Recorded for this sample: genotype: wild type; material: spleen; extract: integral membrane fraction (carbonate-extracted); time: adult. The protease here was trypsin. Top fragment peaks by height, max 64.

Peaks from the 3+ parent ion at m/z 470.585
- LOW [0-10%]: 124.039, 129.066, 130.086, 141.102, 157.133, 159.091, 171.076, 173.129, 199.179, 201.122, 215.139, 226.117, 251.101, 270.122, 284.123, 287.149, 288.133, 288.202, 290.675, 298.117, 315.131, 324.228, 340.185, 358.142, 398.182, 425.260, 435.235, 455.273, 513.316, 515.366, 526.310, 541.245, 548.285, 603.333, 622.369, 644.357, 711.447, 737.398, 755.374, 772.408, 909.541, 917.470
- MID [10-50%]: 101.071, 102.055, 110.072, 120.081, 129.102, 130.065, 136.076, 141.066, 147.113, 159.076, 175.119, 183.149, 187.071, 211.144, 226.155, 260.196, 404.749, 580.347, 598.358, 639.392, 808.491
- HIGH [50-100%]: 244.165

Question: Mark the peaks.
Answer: 147.113 -> y1 +K, 244.165 -> y2 +P, 598.358 -> y5 +EPK, 808.491 -> y7 +PI, 404.749 -> y7++, 909.541 -> y8 +T, 455.273 -> y8++, 187.071 -> b2 +GE, 315.131 -> b3 +Q, 129.102 -> y1-H2O, 130.086 -> y1-NH3, 226.155 -> y2-H2O, 580.347 -> y5-H2O, 290.675 -> y5-H2O++, 603.333 -> y10-H2O++, 159.076 -> a2, 183.149 -> internal-PI-CO, 211.144 -> internal-PI, 270.122 -> internal-WT-H2O, 288.133 -> internal-WT, 340.185 -> internal-PIE, 101.071 -> imm(Q), 102.055 -> imm(E), 159.091 -> imm(W)

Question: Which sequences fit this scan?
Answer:
  GEQWTPIEPKPK 99%